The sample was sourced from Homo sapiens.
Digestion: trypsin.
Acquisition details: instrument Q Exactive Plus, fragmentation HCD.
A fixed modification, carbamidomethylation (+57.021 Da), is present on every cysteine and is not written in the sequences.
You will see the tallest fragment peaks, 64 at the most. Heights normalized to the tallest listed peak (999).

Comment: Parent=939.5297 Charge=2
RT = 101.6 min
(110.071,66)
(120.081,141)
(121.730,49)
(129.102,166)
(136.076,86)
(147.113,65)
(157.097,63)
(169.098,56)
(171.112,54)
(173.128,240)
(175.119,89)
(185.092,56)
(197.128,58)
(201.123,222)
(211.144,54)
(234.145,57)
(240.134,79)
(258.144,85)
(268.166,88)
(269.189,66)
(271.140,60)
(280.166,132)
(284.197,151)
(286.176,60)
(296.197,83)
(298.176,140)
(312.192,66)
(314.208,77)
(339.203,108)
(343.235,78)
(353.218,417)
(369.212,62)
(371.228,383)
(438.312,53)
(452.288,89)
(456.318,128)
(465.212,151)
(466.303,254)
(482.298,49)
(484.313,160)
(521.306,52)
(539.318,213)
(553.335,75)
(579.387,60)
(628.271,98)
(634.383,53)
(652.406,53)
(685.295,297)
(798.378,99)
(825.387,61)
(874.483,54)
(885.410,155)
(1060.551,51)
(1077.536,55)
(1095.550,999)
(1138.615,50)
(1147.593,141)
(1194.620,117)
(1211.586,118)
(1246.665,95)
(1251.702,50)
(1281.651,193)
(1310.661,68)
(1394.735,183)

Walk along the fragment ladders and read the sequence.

The uncharged mass of the precursor at m/z 939.5297 (2+) is 1877.045 Da.

Reading the y ions from the C-terminus, with water plus a proton (19.018) as the start:
y1 147.113: +128.095 = K
y2 234.145: +87.032 = S
y4 465.212: +231.067 = a gap that may be A + C(+57.02) (this step gives no order)
y5 628.271: +163.059 = Y
y6 685.295: +57.024 = G
y7 798.378: +113.083 = L/I
y8 885.410: +87.032 = S
y10 1095.550: +210.140 = a gap that may be L/I + P (this step gives no order)
y11 1194.620: +99.070 = V
y12 1281.651: +87.031 = S
y13 1394.735: +113.084 = L/I
Beyond the last y ion, up to the whole peptide (MH+): 483.32 = an unresolved gap

Beginning at a proton (1.007), read the b ions from the N-terminus:
b2 201.123: +200.116 = a gap that may be L/I + S, or T + V (this step gives no order)
b3 314.208: +113.085 = L/I
b4 371.228: +57.020 = G
b5 484.313: +113.085 = L/I

From these steps alone: (200.116 Da)LGLLSV(210.140 Da)SLGY(231.067 Da)SK. L = Leu or Ile.

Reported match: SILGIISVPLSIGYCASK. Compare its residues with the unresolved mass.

200.116 = SI (calculated 200.116)
210.140 = PL (calculated 210.137)
231.067 = C[Carbamidomethyl]A (calculated 231.068)
Calculated mass 1877.033 Da; observed 1877.045 Da.

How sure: 99%
What each peak is:
- y1-H2O, 129.102
- immonium Y, 136.076
- y1, 147.113
- int LG, 171.112
- a2, 173.128
- int VP, 197.128
- b2, 201.123
- int PL, 211.144
- y2, 234.145
- int SIG-H2O, 240.134
- int SIG, 258.144
- int PLS-H2O, 280.166
- int ILG, 284.197
- b3-H2O, 296.197
- int PLS, 298.176
- b3, 314.208
- a4, 343.235
- b4-H2O, 353.218
- b4, 371.228
- a5, 456.318
- y4, 465.212
- b5-H2O, 466.303
- b5, 484.313
- b6-H2O, 579.387
- y5, 628.271
- y6, 685.295
- y7, 798.378
- y8, 885.410
- y10-H2O, 1077.536
- y10, 1095.550
- y11, 1194.620
- y12, 1281.651
- y13, 1394.735